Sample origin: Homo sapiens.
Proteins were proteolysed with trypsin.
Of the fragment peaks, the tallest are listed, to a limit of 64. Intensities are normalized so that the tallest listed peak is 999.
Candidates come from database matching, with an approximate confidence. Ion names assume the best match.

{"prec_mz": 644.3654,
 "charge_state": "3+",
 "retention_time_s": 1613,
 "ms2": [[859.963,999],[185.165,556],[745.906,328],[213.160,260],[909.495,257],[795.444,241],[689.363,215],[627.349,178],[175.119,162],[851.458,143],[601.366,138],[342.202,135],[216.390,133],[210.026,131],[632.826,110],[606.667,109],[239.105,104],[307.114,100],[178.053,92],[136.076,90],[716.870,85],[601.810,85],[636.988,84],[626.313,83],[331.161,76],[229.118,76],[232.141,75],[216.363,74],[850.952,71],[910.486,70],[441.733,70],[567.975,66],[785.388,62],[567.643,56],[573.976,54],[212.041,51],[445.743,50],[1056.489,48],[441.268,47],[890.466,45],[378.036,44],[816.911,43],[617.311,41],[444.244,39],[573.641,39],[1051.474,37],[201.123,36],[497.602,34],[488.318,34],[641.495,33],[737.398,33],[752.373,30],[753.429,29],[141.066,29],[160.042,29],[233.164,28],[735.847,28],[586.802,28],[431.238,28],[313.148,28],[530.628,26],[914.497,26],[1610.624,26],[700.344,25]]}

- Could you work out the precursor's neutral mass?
  1930.074 Da, obtained as 3 × (m/z − 1.00728).

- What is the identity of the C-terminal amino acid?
  Arginine, i.e. R.

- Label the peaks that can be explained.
  y14^2 = 859.963, a2 = 185.165, y12^2 = 745.906, b2 = 213.160, y15^2 = 909.495, y13^2 = 795.444, y11^2 = 689.363, y1 = 175.119, y14-NH3^2 = 851.458, b3 = 342.202, y10^2 = 632.826, y15^3 = 606.667, VE internal = 229.118, y14-H2O^2 = 850.952, y14^3 13C = 573.976, y7^2 = 445.743, b4 = 441.268, y7 = 890.466, y14^3 = 573.641, VE-CO internal = 201.123, y12-NH3^2 = 737.398, y13^3 = 530.628

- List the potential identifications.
  IVEVLLMKDRETNKSR (0.99)